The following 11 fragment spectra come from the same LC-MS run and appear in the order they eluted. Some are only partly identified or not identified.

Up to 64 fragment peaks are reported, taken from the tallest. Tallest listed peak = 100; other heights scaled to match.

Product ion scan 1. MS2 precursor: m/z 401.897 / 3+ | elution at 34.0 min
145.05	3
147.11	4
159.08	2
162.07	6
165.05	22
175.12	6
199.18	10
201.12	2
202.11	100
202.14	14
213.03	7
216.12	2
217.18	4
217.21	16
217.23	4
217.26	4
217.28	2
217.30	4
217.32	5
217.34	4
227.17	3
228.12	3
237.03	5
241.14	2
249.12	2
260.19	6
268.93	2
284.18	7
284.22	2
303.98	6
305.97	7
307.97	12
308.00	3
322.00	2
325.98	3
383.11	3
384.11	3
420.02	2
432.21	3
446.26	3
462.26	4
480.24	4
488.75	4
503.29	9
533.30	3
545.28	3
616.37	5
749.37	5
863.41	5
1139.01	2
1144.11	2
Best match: LLLNTDTERK as its M+1 isotope, probability 75%
Fragment annotation: {"y1": 147.11, "y4": 533.30, "y6": 749.37, "y7": 863.41, "y7 2+": 432.21, "y8 2+": 488.75, "b2": 227.17, "y8-NH3 2+": 480.24, "a2": 199.18}

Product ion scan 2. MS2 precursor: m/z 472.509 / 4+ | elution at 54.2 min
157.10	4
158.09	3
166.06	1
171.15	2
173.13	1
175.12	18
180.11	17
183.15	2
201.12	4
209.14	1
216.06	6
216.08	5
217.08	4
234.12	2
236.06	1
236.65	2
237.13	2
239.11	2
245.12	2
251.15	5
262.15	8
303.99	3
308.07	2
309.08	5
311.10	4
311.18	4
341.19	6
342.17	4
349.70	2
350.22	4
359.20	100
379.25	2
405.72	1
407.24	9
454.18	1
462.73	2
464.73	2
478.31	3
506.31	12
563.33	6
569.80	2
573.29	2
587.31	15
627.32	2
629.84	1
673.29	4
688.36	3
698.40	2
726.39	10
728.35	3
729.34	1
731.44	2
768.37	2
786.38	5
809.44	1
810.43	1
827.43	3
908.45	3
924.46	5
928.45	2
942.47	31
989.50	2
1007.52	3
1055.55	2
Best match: unknown

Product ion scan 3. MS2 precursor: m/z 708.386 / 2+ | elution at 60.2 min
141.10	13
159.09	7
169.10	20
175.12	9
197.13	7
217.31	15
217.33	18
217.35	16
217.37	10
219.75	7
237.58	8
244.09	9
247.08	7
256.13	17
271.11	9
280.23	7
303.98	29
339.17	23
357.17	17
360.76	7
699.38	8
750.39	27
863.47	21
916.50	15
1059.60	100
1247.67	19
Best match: PASTPVIFSGGQVR, probability 90%
Mods: none; Elemental formula: C63H102N18O19; Bond coverage: 6 of 13; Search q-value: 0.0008; Order taken from the database: P1-A2, P5-V6, F8-V13
Fragment annotation: {"y1": 175.12, "y7": 750.39, "y8": 863.47, "y10": 1059.60, "y12": 1247.67, "b2": 169.10, "b3": 256.13, "b4": 357.17, "b4-H2O": 339.17, "a2": 141.10, "precursor-H2O 2+": 699.38, "int PV": 197.13}

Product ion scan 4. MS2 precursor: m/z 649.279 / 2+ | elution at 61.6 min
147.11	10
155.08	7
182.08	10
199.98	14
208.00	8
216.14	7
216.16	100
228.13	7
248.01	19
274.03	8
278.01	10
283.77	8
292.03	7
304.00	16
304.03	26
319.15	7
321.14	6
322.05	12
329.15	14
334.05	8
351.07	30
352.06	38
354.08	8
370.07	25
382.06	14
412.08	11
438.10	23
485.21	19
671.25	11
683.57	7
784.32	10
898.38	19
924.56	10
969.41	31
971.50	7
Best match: M(+15.99)HAEEGLNAFY, probability 99%
Mods: oxidation on M1; Elemental formula: C57H80N14O19S; Bond coverage: 5 of 10; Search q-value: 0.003; Order taken from the database: M1-G6
Fragment annotation: {"y1": 182.08, "y2": 329.15, "b6": 671.25, "b7": 784.32, "b8": 898.38, "b9": 969.41, "b9 2+": 485.21}

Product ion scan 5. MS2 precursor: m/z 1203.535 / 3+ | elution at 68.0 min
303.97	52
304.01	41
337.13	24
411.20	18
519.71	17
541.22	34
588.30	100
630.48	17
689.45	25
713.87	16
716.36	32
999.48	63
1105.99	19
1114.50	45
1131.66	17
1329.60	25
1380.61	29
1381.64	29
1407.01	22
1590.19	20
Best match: GATAQPPSGSDPWGAPSEPSNESATNDPWGAPSGEAK as its M+1 isotope, probability 60%
Fragment annotation: {"y6": 588.30, "y8": 716.36, "y10": 999.48, "y11": 1114.50, "y13": 1329.60, "y32 2+": 1590.19, "b15": 1380.61, "b5-H2O": 411.20, "int PPSGSD": 541.22}

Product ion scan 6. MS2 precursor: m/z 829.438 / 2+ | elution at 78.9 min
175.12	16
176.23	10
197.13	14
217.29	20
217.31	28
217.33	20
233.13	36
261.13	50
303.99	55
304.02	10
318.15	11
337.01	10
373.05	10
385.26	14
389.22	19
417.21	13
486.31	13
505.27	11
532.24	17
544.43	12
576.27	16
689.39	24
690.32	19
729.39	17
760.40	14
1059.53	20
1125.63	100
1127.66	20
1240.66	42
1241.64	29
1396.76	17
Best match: M(+15.99)LGVDPSLVQDTPLR as its M+1 isotope, probability 99%
Mods: oxidation on M1; Elemental formula: C71H121N19O24S; Bond coverage: 8 of 14; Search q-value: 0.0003; Order taken from the database: M1-L2, P6-V9, Q10-D11, P13-L14
Fragment annotation: {"y1": 175.12, "y3": 385.26, "y4": 486.31, "y6": 729.39, "y10": 1125.63, "y11": 1240.66, "y13": 1396.76, "b2": 261.13, "b3": 318.15, "b4": 417.21, "b5": 532.24, "b2-CH4SO": 197.13, "a2": 233.13, "a4": 389.22}

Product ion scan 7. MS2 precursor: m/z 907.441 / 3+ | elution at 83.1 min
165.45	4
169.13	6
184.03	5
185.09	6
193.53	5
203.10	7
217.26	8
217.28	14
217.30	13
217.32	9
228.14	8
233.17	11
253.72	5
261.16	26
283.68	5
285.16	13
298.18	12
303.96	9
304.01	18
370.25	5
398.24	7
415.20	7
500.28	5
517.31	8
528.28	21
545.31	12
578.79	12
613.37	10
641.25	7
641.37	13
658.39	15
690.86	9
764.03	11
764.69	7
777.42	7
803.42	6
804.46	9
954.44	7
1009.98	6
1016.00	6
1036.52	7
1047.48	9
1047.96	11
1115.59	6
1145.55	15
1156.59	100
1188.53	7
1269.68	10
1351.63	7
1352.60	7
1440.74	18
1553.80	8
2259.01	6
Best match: TTLNPVWNETLVYHGITNEDM(+15.99)QK as its M+1 isotope, probability 60%
Fragment annotation: {"y10": 1188.53, "y16 2+": 954.44, "y17 2+": 1047.48, "y19 2+": 1145.55, "b2": 203.10, "b2-H2O": 185.09, "b3-H2O": 298.18}

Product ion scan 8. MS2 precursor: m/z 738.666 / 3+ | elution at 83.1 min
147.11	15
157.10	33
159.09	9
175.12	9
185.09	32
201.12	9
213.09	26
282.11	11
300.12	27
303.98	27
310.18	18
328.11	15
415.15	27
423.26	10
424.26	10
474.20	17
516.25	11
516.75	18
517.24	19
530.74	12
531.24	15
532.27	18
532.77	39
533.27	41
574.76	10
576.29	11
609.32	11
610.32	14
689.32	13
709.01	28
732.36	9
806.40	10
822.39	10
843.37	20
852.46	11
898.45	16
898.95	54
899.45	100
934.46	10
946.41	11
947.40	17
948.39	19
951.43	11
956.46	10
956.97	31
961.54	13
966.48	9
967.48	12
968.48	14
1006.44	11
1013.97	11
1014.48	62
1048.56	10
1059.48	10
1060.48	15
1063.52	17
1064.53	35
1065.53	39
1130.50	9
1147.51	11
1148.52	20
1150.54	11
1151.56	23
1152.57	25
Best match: HSNEDFLYQQELEEFER as its M+1 isotope, probability 45%
Fragment annotation: {"y1": 175.12, "y6": 822.39, "y7": 951.43, "b7": 843.37, "b8": 1006.44, "y8-H2O 2+": 531.24, "b15-H2O 2+": 946.41}

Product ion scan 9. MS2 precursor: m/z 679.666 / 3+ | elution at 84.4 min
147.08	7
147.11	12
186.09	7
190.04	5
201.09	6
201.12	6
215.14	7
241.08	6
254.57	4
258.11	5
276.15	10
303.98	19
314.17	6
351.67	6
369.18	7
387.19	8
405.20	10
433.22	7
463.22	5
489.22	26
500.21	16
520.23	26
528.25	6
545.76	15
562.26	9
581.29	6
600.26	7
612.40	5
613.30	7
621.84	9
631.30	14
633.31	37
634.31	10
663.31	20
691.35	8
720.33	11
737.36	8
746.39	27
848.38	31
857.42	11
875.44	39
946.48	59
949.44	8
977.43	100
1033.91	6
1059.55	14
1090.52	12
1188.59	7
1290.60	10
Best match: RFEETGQELAELLDEEK as its M+1 isotope, probability 99%
Mods: none; Elemental formula: C87H138N22O34; Bond coverage: 14 of 16; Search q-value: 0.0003; Order taken from the database: R1-E3
Fragment annotation: {"y1": 147.11, "y2": 276.15, "y3": 405.20, "y4": 520.23, "y5": 633.31, "y6": 746.39, "y7": 875.44, "y8": 946.48, "y9": 1059.55, "y10": 1188.59, "b3": 433.22, "b4": 562.26, "b5": 663.31, "b6": 720.33, "b7": 848.38, "b8": 977.43, "b8 2+": 489.22, "b9": 1090.52, "b9 2+": 545.76, "b10 2+": 581.29, "b11": 1290.60, "y3-H2O": 387.19, "y7-H2O": 857.42, "b6-H2O 2+": 351.67, "a8": 949.44, "int GQ": 186.09, "int AE": 201.09, "int ELA": 314.17}

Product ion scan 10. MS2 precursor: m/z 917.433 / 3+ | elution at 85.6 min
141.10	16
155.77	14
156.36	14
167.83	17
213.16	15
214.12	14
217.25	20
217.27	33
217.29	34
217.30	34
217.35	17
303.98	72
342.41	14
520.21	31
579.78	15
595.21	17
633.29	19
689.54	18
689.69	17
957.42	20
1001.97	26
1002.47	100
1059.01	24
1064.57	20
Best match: DFGAEILPPDFDGTGPAC(+57.02)DGRETAIK as its M+1 isotope, probability 60%
Fragment annotation: {"y19 2+": 1002.47, "y20 2+": 1059.01, "b5": 520.21, "b6": 633.29}

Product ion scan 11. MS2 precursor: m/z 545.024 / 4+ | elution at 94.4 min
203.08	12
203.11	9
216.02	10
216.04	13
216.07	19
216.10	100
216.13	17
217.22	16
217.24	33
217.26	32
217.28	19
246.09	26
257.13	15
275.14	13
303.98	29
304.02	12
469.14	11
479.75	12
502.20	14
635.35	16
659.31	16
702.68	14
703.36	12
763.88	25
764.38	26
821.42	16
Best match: AGGVEHVPLGWDHWFALER as its M+1 isotope, probability 60%
Fragment annotation: {"y5": 635.35, "y6": 821.42, "y7 2+": 479.75, "y12 2+": 763.88, "y12 2+ isotope": 764.38}

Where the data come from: The sample was sourced from Danio rerio. Study of the role of Bbs1/BBSome in zebrafish photoreceptor outer segment protein composition. Outer segments were mechanically isolated and sucrose-gradient enriched from adult (5 month) zygotic bbs1 mutants and wild-type sibling controls (4 pooled samples each) and analysed by label-free quantitative proteomics. Recorded for this sample: material: photoreceptor outer segments (retina); genotype: bbs1 knockout; time: adult, 5 months; extract: sucrose gradient enriched outer segments. Peptides were produced with trypsin as the protease. Run on Q Exactive HF, fragmented with HCD.